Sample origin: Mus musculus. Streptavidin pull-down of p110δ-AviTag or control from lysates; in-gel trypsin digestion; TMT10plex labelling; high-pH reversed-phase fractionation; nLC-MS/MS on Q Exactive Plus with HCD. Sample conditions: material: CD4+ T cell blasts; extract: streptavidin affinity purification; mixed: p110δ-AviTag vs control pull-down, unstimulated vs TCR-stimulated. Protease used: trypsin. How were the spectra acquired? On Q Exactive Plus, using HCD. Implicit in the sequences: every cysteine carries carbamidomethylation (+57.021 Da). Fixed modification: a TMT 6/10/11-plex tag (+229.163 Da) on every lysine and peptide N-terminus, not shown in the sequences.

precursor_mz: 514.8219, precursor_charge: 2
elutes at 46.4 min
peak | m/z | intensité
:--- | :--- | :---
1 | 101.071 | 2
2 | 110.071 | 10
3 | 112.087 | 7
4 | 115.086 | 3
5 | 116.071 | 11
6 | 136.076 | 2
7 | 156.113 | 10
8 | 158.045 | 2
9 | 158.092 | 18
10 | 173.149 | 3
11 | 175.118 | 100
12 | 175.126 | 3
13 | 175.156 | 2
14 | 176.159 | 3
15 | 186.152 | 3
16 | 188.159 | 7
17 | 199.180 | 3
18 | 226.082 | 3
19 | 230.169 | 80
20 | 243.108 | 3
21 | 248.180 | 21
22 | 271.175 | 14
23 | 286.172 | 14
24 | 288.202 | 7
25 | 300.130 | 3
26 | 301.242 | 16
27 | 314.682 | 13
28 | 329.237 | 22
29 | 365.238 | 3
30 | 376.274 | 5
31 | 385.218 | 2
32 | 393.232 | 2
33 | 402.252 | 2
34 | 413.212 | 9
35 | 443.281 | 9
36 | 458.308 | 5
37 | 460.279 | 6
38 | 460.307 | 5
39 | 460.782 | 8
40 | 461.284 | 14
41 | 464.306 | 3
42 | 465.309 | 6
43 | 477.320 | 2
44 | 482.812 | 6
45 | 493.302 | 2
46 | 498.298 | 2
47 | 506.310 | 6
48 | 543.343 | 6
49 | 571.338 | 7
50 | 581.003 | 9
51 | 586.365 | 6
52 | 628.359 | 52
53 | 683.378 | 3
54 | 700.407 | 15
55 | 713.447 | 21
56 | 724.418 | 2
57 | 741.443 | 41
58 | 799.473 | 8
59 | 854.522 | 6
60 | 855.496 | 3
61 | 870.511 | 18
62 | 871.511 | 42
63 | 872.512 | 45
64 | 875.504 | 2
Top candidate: VNQGLIR
Posterior probability: 0.99
Modified residues: only the fixed ones | Chemical formula: C42[13C]4H82N13[15N]O12 | Precursor error: -4.7 ppm | Cleavages seen: 6 of 6 | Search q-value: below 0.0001 | Protein: Serine/threonine-protein phosphatase 2A activator (Ptpa, P58389) | Protein positions: 287-293 | Taxon: Mus musculus
Assignments: 101.071 (Imm-Q), 112.087 (Imm-R-NH3), 158.092 (y1-NH3), 175.118 (y1), 230.169 (intact tag), 243.108 (int(NQ)), 271.175 (y2-NH3), 288.202 (y2), 300.130 (int(NQG)), 301.242 (a1), 329.237 (b1), 413.212 (int(NQGL)), 443.281 (b2), 458.308 (y4), 506.310 (p-NH3²⁺), 543.343 (a3), 571.338 (b3), 586.365 (y5), 628.359 (b4), 683.378 (y6-NH3), 700.407 (y6), 713.447 (a5), 724.418 (b5-NH3), 741.443 (b5), 854.522 (b6)